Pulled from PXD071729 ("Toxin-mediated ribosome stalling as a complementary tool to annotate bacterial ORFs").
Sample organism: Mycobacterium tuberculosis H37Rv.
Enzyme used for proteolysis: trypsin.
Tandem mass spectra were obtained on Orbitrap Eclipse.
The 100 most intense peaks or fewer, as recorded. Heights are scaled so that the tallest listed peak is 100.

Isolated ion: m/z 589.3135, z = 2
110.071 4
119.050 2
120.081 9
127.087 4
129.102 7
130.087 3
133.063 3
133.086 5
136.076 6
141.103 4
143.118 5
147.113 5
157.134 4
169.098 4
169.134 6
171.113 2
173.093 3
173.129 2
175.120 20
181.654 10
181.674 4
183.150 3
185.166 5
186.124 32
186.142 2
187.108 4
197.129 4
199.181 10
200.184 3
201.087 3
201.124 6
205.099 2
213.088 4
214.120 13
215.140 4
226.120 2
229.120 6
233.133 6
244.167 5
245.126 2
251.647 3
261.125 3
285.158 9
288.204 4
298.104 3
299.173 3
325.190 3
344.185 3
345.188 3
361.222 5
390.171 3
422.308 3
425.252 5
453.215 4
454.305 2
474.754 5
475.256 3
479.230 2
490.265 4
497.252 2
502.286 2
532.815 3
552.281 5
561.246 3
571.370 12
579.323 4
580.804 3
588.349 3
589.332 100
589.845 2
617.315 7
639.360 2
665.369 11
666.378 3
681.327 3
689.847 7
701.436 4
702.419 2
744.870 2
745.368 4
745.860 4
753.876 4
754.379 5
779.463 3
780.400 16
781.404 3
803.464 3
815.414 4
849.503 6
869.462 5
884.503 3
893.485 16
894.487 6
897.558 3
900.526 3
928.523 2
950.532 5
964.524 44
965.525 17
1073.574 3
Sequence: NVALDLVYDR (confident)
Modified residues: none | Monoisotopic mass: 1176.6139 Da | Precursor mass error: -1.2 ppm | Intensity explained: 32% | Backbone bonds with an ion: 7 of 9 | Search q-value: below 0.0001 | Order taken from the database: N1-V2, Y8-D9
Fragment annotation: immonium Y at 136.076, y1+ at 175.120, a2+ at 186.124, b2+ at 214.120, b3+ at 285.158, y3+ at 453.215, y4+ at 552.281, precursor-NH3++ at 580.804, y5+ at 665.369, y5+ iso1 at 666.378, y6+ at 780.400, y6+ iso1 at 781.404, y7+ at 893.485, y7+ iso1 at 894.487, y8+ at 964.524, y8+ iso1 at 965.525